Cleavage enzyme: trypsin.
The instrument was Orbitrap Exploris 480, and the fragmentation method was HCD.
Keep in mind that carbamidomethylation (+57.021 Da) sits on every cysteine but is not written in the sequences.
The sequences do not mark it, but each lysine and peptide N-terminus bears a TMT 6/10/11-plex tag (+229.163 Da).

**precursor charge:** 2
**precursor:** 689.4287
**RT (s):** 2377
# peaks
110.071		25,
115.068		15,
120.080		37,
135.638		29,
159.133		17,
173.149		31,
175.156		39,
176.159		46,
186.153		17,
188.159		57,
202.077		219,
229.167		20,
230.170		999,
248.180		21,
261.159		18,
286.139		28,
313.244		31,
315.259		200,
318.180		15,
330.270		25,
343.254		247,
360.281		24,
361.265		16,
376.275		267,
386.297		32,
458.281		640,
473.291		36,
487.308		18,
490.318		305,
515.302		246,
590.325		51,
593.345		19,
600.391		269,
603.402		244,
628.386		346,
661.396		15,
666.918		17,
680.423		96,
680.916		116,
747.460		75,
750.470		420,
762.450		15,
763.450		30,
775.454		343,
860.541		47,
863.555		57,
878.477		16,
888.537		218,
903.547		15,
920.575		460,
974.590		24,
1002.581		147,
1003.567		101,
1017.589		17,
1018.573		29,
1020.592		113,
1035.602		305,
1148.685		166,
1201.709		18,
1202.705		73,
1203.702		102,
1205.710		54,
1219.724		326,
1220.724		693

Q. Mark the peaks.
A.
ion	m/z
immonium F	120.08
tag ion	230.17
int. IF	261.16
int. DGI	286.14
a1	315.26
int. GIF	318.18
b1	343.25
y1	376.28
b2	458.28
y2-NH3	473.29
a3	487.31
y2	490.32
b3	515.30
a4	600.39
y3	603.40
b4	628.39
precursor-H2O^2+	680.42
precursor-NH3^2+	680.92
a5	747.46
y4	750.47
b5	775.45
a6	860.54
y5	863.56
b6	888.54
y6-NH3	903.55
y6	920.58
a7	974.59
b7	1002.58
y7-H2O	1017.59
y7-NH3	1018.57
y7	1035.60

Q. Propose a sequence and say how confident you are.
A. LDGIFLNK (near certain, 99%)

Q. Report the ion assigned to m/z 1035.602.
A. That peak, m/z 1035.602, is y7: the last 7 residues (DGIFLNK), charge 1+.

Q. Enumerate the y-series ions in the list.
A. y1, y2, y3, y4, y5, y6 and y7.